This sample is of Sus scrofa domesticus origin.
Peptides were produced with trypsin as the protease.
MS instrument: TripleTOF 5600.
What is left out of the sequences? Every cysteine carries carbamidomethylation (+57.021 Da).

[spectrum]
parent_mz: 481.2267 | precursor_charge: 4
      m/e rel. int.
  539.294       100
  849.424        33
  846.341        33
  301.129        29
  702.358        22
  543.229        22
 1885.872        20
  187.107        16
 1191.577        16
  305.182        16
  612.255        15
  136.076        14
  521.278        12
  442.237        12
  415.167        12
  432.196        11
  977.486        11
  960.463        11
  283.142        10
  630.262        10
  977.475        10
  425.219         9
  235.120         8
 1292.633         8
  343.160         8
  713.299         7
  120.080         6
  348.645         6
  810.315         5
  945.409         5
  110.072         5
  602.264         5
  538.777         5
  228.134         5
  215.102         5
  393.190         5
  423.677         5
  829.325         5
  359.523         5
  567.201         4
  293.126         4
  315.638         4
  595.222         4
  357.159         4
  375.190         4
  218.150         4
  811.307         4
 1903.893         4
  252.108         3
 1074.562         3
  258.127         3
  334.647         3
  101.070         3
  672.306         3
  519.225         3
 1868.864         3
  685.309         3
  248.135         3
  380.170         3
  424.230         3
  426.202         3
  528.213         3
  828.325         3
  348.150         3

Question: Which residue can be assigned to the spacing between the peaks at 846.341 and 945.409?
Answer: The observed gap, 99.068, agrees with the residue mass of valine (V), 99.068.

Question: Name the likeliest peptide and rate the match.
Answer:
* YHNQSTDVQFYPHSAK [99%]

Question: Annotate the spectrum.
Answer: Q immonium at 101.070 | H immonium at 110.072 | F immonium at 120.080 | Y immonium at 136.076 | internal DV-CO at 187.107 | internal DV at 215.102 | y(2) at 218.150 | internal VQ at 228.134 | internal PH at 235.120 | internal HN at 252.108 | b(2) at 301.129 | y(3) at 305.182 | b(5)(2+) at 315.638 | internal DVQ at 343.160 | b(6)-H2O(2+) at 357.159 | y(9)(3+) at 359.523 | internal HNQ at 380.170 | internal PHSA at 393.190 | b(3) at 415.167 | b(7)(2+) at 423.677 | y(4)-H2O at 424.230 | y(7)(2+) at 425.219 | y(4) at 442.237 | y(5)-H2O at 521.278 | y(9)(2+) at 538.777 | y(5) at 539.294 | b(4) at 543.229 | b(10)-NH3(2+) at 602.264 | b(5)-H2O at 612.255 | b(5) at 630.262 | y(6) at 702.358 | b(6)-H2O at 713.299 | b(7)-H2O at 828.325 | b(7)-NH3 at 829.325 | b(7) at 846.341 | y(7) at 849.424 | b(8) at 945.409 | y(8)-NH3 at 960.463 | y(8) at 977.486 | y(10) at 1191.577 | y(11) at 1292.633

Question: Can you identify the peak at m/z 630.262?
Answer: Ion b(5) is the peak at m/z 630.262: the first 5 residues (YHNQS), charge 1+.

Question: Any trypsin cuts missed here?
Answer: None present.

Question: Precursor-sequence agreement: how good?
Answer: With a calculated m/z of 481.2261, the error comes to +1.2 ppm.